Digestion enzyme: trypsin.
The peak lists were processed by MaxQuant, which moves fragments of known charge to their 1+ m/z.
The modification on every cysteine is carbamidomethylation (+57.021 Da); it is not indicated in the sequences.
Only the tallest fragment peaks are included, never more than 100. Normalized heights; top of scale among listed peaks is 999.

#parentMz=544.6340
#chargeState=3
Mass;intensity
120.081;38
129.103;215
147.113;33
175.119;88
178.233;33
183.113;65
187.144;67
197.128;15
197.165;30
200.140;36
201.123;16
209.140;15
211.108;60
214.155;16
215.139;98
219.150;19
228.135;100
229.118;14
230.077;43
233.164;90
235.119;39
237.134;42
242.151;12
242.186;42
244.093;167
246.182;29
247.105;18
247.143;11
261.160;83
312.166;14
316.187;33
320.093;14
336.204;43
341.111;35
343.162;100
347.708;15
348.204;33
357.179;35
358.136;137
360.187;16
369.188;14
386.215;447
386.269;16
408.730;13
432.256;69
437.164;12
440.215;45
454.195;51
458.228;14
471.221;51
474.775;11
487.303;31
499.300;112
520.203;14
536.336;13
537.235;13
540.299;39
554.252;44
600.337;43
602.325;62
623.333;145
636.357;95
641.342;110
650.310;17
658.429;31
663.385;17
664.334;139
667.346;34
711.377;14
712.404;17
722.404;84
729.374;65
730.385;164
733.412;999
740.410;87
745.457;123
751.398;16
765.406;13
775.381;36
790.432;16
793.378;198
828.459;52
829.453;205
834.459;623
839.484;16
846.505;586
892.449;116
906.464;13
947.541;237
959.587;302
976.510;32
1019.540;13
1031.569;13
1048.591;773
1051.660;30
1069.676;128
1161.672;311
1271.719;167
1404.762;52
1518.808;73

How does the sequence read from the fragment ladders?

The neutral mass calculated from the precursor m/z 544.6340 and charge 3+ is 1630.880 Da.

Starting from water plus a proton (19.018), the y series reads from the C-terminus:
y1 175.119: +156.101 = R
y3 386.215: +211.096 = a gap that may be N + P (this step gives no order)
y4 499.300: +113.085 = L/I
y5 636.357: +137.057 = H
y6 733.412: +97.055 = P
y7 834.459: +101.047 = T
y8 947.541: +113.082 = L/I
y9 1048.591: +101.050 = T
y10 1161.672: +113.081 = L/I
y12 1404.762: +243.090 = a gap that may be D + Q, or E + N, or G + W (this step gives no order)
y13 1518.808: +114.046 = N
The last y ion falls 113.08 short of MH+, which corresponds to L/I

Reading the b ions from the N-terminus, with a proton (1.007) as the start:
b2 228.135: +227.128 = a gap that may be A + R, or L/I + N, or Q + V (this step gives no order)
b3 343.162: +115.027 = D
b4 471.221: +128.059 = Q

Partial sequence: LNDQLTLTPHL[211.096]R. Any L could be I.

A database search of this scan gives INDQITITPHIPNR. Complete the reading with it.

The gap of 211.096 is PN, calculated 211.096.
The peptide's calculated mass is 1630.879 Da.

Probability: 0.99
Fragment annotation:
| m/z | ion |
|---|---|
| 175.119 | y1 |
| 386.215 | y3 |
| 499.300 | y4 |
| 636.357 | y5 |
| 733.412 | y6 |
| 834.459 | y7 |
| 947.541 | y8 |
| 1048.591 | y9 |
| 1161.672 | y10 |
| 1404.762 | y12 |
| 1518.808 | y13 |
| 228.135 | b2 |
| 343.162 | b3 |
| 471.221 | b4 |
| 369.188 | y3-NH3 |
| 408.730 | y7-H2O 2+ |
| 1031.569 | y9-NH3 |
| 1271.719 | y11-H2O |
| 751.398 | y13-NH3 2+ |
| 211.108 | b2-NH3 |
| 454.195 | b4-NH3 |
| 667.346 | b6-H2O |
| 200.140 | a2 |
| 187.144 | internal-IT-CO |
| 197.128 | internal-IT-H2O |
| 214.155 | internal-QI-CO |
| 215.139 | internal-IT |
| 230.077 | internal-ND |
| 235.119 | internal-PH |
| 242.151 | internal-QI |
| 244.093 | internal-DQ |
| 316.187 | internal-TIT |
| 348.204 | internal-PHI |
| 357.179 | internal-DQI |
| 358.136 | internal-NDQ |
| 458.228 | internal-DQIT |